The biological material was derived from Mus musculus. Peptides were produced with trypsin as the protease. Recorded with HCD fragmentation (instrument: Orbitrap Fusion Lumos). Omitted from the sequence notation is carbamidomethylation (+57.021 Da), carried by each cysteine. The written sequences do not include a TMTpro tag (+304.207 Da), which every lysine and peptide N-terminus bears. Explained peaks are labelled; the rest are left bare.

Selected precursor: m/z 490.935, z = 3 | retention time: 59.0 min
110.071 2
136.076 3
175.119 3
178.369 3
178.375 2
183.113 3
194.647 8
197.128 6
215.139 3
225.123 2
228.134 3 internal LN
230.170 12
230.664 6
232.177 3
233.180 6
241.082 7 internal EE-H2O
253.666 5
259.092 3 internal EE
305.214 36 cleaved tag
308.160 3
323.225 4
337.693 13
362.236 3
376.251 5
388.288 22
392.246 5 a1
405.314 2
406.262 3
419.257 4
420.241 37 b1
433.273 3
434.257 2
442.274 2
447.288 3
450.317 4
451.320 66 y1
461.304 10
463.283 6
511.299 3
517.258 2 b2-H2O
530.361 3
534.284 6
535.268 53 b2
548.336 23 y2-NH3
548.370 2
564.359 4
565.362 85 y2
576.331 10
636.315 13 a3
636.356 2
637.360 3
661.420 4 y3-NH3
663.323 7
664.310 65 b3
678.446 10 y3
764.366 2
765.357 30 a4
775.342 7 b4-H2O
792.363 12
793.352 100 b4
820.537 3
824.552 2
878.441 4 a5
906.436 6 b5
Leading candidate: N(+0.98)DEELNK, near certain, 99%
PTMs: deamidation on N1
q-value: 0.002
Neutral mass: 1469.783 Da
Residues the ladder does not order: none